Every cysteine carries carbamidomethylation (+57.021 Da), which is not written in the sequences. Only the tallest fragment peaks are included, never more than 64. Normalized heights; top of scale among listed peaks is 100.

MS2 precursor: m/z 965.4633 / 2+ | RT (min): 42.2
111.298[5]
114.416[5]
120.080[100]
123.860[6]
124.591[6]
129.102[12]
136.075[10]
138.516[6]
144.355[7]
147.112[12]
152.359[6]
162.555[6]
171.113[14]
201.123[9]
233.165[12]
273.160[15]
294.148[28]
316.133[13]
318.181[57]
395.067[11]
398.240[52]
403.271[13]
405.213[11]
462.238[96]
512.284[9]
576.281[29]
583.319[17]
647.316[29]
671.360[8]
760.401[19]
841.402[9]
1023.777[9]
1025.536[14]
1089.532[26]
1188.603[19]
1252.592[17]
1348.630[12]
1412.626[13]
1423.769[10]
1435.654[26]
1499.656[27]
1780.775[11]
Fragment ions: 147.11 -> y1 +K, 294.15 -> y2 +M(ox), 462.24 -> y4 +PA, 576.28 -> y5 +N, 647.32 -> y6 +A, 760.40 -> y7 +I, 1089.53 -> y10 +SNQ, 1252.59 -> y11 +Y, 1412.63 -> y12 +C, 1499.66 -> y13 +S, 171.11 -> b2 +LG, 318.18 -> b3 +F, 129.10 -> y1-H2O, 398.24 -> y4-CH4SO, 512.28 -> y5-CH4SO, 583.32 -> y6-CH4SO, 1025.54 -> y10-CH4SO, 1188.60 -> y11-CH4SO, 1348.63 -> y12-CH4SO, 1435.65 -> y13-CH4SO, 201.12 -> internal IS, 316.13 -> internal PAM(ox), 405.21 -> internal GFIS, 120.08 -> imm F, 136.08 -> imm Y
Call: LGFISCYSNQIANPAM(ox)K
How sure: very high, 99%
Modified residues: oxidation on M16
Mass error: -0.2 ppm
Cleavages seen: 12 of 16
Order not fixed by the main ion series: L1-G2, S8-Q10, P14-A15

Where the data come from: The origin of the sample is Prevotella intermedia ATCC 25611 = DSM 20706. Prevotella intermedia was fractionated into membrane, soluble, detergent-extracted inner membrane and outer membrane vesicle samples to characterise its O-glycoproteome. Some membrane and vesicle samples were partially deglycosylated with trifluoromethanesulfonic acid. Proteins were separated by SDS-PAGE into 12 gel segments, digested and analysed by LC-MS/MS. Sample conditions: strain: ATCC 25611. The digest was prepared with trypsin. Acquired on Orbitrap Fusion Lumos.